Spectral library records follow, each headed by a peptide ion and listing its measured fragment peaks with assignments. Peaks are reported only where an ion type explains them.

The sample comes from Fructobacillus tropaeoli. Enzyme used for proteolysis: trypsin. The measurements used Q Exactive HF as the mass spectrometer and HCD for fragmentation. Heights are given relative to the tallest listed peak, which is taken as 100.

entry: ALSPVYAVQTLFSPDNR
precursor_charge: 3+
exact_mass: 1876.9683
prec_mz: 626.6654
ProductMz  Relative       ion
-----------------------------
  60.0449         3    imm(S)
  70.0657        20    imm(P)
  72.0813        38    imm(V)
  74.0606         9    imm(T)
  84.0449         9 imm(Q-NH3)
  86.0969       100  imm(L/I)
 101.0712        11    imm(Q)
 112.0870         2 imm(R-NH3)
 120.0809        26    imm(F)
 136.0758        11    imm(Y)
 143.1176         4 AV-CO internal
 157.0971         3 SP-CO internal
 157.1334        31        a2
 169.1330         8 PV-CO internal
 171.1123         3 AV internal
 173.1278         4 LS-CO internal
 175.1186         6        y1
 185.0928         5 SP internal
 185.1282        27        b2
 187.1440        15 TL-CO internal
 197.1285         8 PV internal
 201.1229         5 LS internal
 207.1115         4 YA-CO internal
 213.0863         2 PD internal
 215.1385         6 TL internal
 228.1332         4 VQ internal
 235.1073         6 YA internal
 266.1491         2 SPV-H2O internal
 272.1608         9        b3
 284.1591         4 SPV internal
 289.1615        23        y2
 334.1752         2 VYA internal
 360.1901         4 PVY internal
 404.1880         2        y3
 431.2283         5 PVYA internal
 484.2137         2    y4-NH3
 501.2419        13        y4
 530.2947         4 PVYAV internal
 588.2728        13        y5
 735.3428        11        y6
Probability: 0.99

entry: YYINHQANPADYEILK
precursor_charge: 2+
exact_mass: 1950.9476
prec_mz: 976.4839
ProductMz  Relative       ion
-----------------------------
  70.0658        14    imm(P)
  84.0817        29 imm(K-NH3)
  86.0971       100  imm(L/I)
 102.0555         8    imm(E)
 110.0719        18    imm(H)
 129.1024        33    y1-H2O
 130.0865        21    y1-NH3
 136.0760        50    imm(Y)
 147.1130        46        y1
 242.1877         7    y2-H2O
 252.1101        13 NH internal
 260.1974        50        y2
 266.1238         8 HQ internal
 279.0961         7 DY internal
 284.1246        17 PAD internal
 293.1146         9 YE internal
 299.1385        34        a2
 327.1346        42        b2
 373.2809        24        y3
 380.1702         8 NHQ internal
 406.1992         7 YEI internal
 440.2159        12        b3
 502.3269        11        y4
 576.2302        12 PADYE internal
 665.3886        12        y5
 691.3242        13        b5
Probability: 0.99

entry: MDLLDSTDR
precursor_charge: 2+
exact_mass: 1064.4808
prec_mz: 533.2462
ProductMz  Relative       ion
-----------------------------
  74.0606         4    imm(T)
  86.0969       100  imm(L/I)
  88.0398         3    imm(D)
 104.0531        47    imm(M)
 112.0872         3 imm(R-NH3)
 158.0925         4    y1-NH3
 175.1188        29        y1
 199.1805        10 LL-CO internal
 201.1232         8 DL-CO internal
 219.0798        15        a2
 227.1748         3 LL internal
 229.1189         6 DL internal
 247.0744        59        b2
 273.1184         3    y2-NH3
 290.1454         2        y2
 332.1637         2        a3
 342.2015         2 DLL internal
 360.1575        18        b3
 391.1942         3        y3
 478.2248        26        y4
 576.2275         2    y5-NH3
 593.2512        33        y5
 706.3347        14        y6
 819.4261         4        y7
Probability: 0.99